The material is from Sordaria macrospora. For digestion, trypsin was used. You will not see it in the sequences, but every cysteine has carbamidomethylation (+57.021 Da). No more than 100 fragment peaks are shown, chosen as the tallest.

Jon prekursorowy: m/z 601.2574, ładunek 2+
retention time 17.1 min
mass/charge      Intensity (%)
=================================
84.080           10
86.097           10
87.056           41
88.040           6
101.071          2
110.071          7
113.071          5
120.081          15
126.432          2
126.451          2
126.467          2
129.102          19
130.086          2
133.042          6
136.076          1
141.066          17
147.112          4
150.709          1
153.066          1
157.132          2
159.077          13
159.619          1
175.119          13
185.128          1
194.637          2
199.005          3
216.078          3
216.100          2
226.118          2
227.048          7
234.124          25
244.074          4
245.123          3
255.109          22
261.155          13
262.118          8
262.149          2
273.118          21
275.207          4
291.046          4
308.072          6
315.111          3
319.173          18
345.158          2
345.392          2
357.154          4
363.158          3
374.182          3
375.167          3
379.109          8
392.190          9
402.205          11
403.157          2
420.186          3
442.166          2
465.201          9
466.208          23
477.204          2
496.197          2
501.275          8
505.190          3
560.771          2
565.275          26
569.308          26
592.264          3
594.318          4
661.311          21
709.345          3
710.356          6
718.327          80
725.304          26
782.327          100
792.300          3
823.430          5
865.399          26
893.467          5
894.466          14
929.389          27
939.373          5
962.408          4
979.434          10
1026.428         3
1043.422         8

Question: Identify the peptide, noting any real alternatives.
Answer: GTNFGCVM(+15.99)GSR
Match confidence: 99%
Runners-up: -

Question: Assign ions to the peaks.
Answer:
87.06 → N immonium
120.08 → F immonium
133.04 → C(cam) immonium
141.07 → b2-H2O
159.08 → b2
175.12 → y1
216.10 → int. TN
234.12 → int. NF-CO
245.12 → a3
255.11 → b3-H2O
262.12 → int. NF
262.15 → y2
273.12 → b3
319.17 → y3
363.16 → y6 2+
392.19 → a4
402.21 → y4-CH4SO
403.16 → b4-NH3
420.19 → b4
465.20 → y8 2+
466.21 → y4
477.20 → b5
501.28 → y5-CH4SO
565.28 → y5
592.26 → prec-H2O 2+
661.31 → y6-CH4SO
718.33 → y7-CH4SO
725.30 → y6
782.33 → y7
865.40 → y8-CH4SO
929.39 → y8
979.43 → y9-CH4SO
1026.43 → y9-NH3
1043.42 → y9

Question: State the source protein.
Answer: CN hydrolase domain-containing protein (SMACR_04139, A0A8S8ZP07), residues 54 to 64.